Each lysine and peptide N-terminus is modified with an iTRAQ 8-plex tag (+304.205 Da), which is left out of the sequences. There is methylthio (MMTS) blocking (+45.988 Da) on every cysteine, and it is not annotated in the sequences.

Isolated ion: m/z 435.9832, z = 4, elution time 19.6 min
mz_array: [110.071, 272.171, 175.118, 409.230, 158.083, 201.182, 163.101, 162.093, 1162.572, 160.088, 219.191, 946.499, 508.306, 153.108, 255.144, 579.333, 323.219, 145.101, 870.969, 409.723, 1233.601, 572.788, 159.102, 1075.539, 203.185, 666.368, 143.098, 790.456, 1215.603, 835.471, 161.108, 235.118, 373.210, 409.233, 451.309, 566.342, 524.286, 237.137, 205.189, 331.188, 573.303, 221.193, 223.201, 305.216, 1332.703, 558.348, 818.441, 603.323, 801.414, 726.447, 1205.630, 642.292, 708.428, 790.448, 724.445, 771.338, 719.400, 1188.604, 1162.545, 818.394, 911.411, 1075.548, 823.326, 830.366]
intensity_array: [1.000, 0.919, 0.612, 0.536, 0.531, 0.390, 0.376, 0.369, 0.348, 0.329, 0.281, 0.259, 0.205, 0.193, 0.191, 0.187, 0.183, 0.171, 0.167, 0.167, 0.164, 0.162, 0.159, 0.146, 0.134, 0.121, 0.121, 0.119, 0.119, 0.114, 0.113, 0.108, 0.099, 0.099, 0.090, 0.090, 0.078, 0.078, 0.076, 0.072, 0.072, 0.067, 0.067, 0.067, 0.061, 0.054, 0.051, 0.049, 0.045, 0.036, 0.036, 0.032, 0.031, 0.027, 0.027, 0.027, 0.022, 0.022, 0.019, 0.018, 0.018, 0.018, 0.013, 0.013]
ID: NRNEQESAVHPR - 99%
PTMs: only the fixed ones; Molecular formula: C64[13C]7H117N26[15N]O24; Monoisotopic mass: 1739.8970 Da; Precursor mass error: +3.8 ppm; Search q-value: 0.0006; Protein's organism: Homo sapiens; Precursor neutral mass: 1739.904 Da; Residues whose order the peaks leave open: N1-E4
Peak annotations: y(1) at 175.118, y(2) at 272.171, y(3) at 409.230, y(4) at 508.306, y(5) at 579.333, y(6) at 666.368, b(4) at 818.441, b(4) 2+ at 409.723, b(5) at 946.499, b(6) at 1075.548, b(7) at 1162.572, b(8) at 1233.601, y(2)-NH3 at 255.144, b(4)-NH3 at 801.414, b(7)-H2O 2+ at 572.788, b(8)-H2O at 1215.603, a(4) at 790.448, int. HP at 235.118, H immonium at 110.071

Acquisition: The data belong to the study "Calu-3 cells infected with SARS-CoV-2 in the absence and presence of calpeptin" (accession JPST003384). Species of origin: Homo sapiens. The sample: strain: Calu-3; material: cells. Proteins were proteolysed with trypsin. Measured on TripleTOF 5600.